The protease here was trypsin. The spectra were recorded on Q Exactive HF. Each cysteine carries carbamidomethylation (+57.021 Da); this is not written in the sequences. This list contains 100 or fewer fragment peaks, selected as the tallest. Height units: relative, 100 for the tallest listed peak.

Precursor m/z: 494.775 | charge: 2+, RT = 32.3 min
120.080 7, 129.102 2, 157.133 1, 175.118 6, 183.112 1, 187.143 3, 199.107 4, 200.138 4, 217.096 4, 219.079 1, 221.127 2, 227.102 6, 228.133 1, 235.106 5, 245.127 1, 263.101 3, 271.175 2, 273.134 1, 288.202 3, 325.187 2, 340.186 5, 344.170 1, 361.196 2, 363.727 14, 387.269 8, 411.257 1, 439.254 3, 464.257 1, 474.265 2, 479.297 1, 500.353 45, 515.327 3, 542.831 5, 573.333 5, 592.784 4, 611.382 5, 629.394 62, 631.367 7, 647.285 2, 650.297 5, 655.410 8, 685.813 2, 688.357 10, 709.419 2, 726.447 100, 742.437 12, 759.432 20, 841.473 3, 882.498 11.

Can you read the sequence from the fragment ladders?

At charge 2+, a precursor m/z of 494.775 gives a neutral mass of 987.535 Da.

y series, C-terminal end first, starting from the mass of water plus a proton (19.018):
y1 175.118: +156.100 = R
y2 288.202: +113.084 = L/I
y3 387.269: +99.067 = V
y4 500.353: +113.084 = L/I
y5 629.394: +129.041 = E
y6 726.447: +97.053 = P
y7 841.473: +115.026 = D
From the last y ion up to MH+: 147.07 = F

The sequence assigned to this spectrum is FDPELVIR, and its computed mass is 987.539 Da. Telling L from I takes more than these masses.

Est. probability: 0.99
Ions assigned:
y1	175.118
y2	288.202
y3	387.269
y4	500.353
y5	629.394
y6	726.447
y6++	363.727
y7	841.473
b2	263.101
y2-NH3	271.175
y5-H2O	611.382
y6-NH3	709.419
a2	235.106
int. PE-CO	199.107
int. PE	227.102
int. PEL	340.186
int. PELV	439.254
F immonium	120.080